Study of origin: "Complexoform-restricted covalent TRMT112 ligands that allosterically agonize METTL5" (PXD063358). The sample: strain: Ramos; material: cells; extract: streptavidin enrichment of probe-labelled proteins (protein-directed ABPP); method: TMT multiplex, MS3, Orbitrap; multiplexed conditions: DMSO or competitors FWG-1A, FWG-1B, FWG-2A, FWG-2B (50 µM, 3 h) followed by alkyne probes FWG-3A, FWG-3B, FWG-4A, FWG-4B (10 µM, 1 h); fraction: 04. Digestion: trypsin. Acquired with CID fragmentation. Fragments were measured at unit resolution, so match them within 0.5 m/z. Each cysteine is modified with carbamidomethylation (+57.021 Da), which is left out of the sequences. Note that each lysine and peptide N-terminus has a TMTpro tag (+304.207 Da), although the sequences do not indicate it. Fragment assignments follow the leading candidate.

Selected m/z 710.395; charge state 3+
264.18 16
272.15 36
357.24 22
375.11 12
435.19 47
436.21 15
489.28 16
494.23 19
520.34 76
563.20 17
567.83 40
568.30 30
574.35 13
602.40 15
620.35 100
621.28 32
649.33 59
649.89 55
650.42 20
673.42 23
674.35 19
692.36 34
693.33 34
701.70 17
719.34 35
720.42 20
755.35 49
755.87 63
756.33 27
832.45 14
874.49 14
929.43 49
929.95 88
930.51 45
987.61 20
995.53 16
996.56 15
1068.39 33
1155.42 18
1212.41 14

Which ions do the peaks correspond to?
272.15 = y2, 435.19 = y3, 563.20 = y4, 620.35 = y5, 719.34 = y6, 832.45 = y7, 995.53 = y8, 489.28 = b2, 602.40 = b3, 673.42 = b4, 874.49 = b6, 987.61 = b7, 567.83 = b8(2+), 649.33 = b9(2+), 755.87 = b11(2+), 929.95 = b14(2+), 574.35 = a3, 436.21 = y3 isotope, 621.28 = y5 isotope, 720.42 = y6 isotope

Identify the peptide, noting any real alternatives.
#1 AIIASNIM(ox)YIVGQYPR	firm

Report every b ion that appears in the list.
b2, b3, b4, b6, b7, b8, b9, b11 and b14.

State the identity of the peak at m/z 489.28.
The identity of the m/z 489.28 peak is b2: the first 2 residues (AI), charge 1+.